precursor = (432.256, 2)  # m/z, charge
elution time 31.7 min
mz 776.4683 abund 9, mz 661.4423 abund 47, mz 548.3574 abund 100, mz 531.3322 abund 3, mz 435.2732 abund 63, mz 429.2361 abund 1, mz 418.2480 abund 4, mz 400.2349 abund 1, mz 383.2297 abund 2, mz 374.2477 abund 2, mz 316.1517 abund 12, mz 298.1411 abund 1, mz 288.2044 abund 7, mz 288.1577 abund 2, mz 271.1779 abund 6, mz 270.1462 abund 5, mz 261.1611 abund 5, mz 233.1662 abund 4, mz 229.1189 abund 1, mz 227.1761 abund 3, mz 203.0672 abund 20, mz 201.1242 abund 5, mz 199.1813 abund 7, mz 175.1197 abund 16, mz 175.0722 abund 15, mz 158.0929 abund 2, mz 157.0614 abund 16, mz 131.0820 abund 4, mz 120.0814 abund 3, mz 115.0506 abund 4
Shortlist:
- SDILFLR [0.99]
Modifications: none | Share of listed intensity explained: 91% | Bond coverage: 6 of 6 | Protein match: Dihydroorotase (pyrC, Q727F3) | Position in protein: 2-8 | Observed mass: 862.497 Da
Peak labels: 120.0814: imm F, 158.0929: y1-NH3, 175.0722: a2, 175.1197: y1, 199.1813: int(IL-CO), 201.1242: int(DI-CO), 203.0672: b2, 227.1761: int(IL), 229.1189: int(DI), 233.1662: int(LF-CO), 261.1611: int(LF), 271.1779: y2-NH3, 288.1577: a3, 288.2044: y2, 298.1411: b3-H2O, 316.1517: b3, 374.2477: int(ILF), 418.2480: y3-NH3, 429.2361: b4, 435.2732: y3, 531.3322: y4-NH3, 548.3574: y4, 661.4423: y5, 776.4683: y6

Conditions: Organisms in this study: Nitratidesulfovibrio vulgaris str. Hildenborough and Methanococcus maripaludis S2. Sample details: material: whole cells; medium: CCMA medium, anaerobic, 37 °C; time: stationary phase. The protease used was trypsin. Mass spectrometer: Orbitrap Exploris 480. Fragmentation method: HCD.